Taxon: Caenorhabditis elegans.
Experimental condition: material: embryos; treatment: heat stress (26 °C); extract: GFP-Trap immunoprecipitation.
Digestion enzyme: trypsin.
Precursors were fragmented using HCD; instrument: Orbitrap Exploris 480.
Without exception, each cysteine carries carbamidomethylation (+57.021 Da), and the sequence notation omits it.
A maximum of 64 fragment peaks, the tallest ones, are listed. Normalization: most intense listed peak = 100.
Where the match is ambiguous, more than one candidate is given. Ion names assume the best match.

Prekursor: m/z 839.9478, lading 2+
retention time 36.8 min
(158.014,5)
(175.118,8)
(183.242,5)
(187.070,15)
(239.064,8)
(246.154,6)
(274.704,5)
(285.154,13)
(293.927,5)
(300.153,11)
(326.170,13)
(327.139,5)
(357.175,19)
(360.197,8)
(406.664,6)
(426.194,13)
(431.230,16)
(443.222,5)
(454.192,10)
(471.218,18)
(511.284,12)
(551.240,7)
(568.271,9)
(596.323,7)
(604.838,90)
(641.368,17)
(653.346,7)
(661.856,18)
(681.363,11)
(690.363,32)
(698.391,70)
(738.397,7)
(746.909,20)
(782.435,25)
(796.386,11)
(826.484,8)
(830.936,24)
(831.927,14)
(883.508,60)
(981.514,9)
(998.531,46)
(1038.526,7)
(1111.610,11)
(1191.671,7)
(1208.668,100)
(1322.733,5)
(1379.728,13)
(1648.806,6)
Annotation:
y1 +R	175.12
y2 +A	246.15
y3 +N	360.20
y4 +A	431.23
y6 +PI	641.37
y7 +G	698.39
y8 +K	826.48
y9 +G	883.51
y10 +D	998.53
y11 +I	1111.61
y12 +P	1208.67
y12^2	604.84
y13^2 +N	661.86
y14 +G	1379.73
y14^2	690.36
y15^2 +L	746.91
y16^2 +A	782.44
b2 +DA	187.07
b3 +L	300.15
b4 +G	357.18
b5 +N	471.22
b6 +P	568.27
b7 +I	681.36
b8 +D	796.39
b11 +GKG	1038.53
y12-NH3^2	596.32
y13-NH3^2	653.35
y15-NH3^2	738.40
b5-NH3	454.19
b6-NH3	551.24
a5	443.22
precursor-H2O^2	830.94
int(LGN)	285.15
int(PID)	326.17
int(PIDGK)	511.28
Proposed peptide: DALGNPIDGKGPIANAR - 99%
Mods: none
Chemical formula: C71H119N23O24
Calculated mass: 1677.8798 Da
Share of listed intensity explained: 89%
Protein match: ATP synthase subunit alpha, mitochondrial (atp-1, Q9XXK1)
Stretches of unproven order: P12-I13